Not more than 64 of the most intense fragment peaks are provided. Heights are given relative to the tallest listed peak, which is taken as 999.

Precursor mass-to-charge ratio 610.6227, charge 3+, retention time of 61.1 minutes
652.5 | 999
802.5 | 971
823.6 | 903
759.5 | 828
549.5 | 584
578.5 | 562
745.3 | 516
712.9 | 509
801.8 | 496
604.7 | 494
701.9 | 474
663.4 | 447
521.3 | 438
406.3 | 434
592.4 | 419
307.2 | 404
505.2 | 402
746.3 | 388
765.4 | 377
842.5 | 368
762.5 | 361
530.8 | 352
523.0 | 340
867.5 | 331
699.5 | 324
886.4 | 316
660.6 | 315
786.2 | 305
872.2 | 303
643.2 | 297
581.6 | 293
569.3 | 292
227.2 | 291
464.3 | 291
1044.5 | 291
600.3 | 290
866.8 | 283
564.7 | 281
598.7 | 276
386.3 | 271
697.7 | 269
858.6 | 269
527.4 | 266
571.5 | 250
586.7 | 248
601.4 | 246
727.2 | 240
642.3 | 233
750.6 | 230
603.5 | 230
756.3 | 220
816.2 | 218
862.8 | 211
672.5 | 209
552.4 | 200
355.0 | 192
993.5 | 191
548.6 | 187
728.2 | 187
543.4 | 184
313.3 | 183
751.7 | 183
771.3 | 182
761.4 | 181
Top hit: PSKDVMQGTDEHVVC[Carbamidomethyl]K, very strong, 99%
Theoretical neutral mass: 1828.8448 Da
Precursor mass error: +0.8 ppm
Share of listed intensity explained: 43%
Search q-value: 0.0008
From protein: Immunoglobulin heavy constant mu (IGHM, P01871)
Protein positions: 74-89
Specificity: one end was not made by the enzyme
Stretches of unproven order: M6-Q7, G8-T9
Fragment annotation:
* 307.2 = y2
* 313.3 = b3
* 386.3 = y6^2+
* 406.3 = y3
* 505.2 = y4
* 523.0 = y9^2+
* 527.4 = b5
* 549.5 = y14^3+
* 604.7 = precursor-H2O^3+
* 642.3 = y5
* 652.5 = y11^2+
* 663.4 = b12^2+
* 701.9 = y12^2+
* 712.9 = b13^2+
* 759.5 = y13^2+
* 762.5 = b14^2+
* 771.3 = y6
* 823.6 = y14^2+
* 842.5 = b15^2+
* 866.8 = y15^2+
* 886.4 = y7
* 1044.5 = y9

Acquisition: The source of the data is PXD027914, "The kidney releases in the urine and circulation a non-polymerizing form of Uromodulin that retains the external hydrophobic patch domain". Biological source: Homo sapiens. Sample details: method: Orbitrap Fusion Lumos, trypsin digest, CID. The proteins had been digested by trypsin. The method of fragmentation was CID. MS2 resolution: low (0.5 m/z tolerance).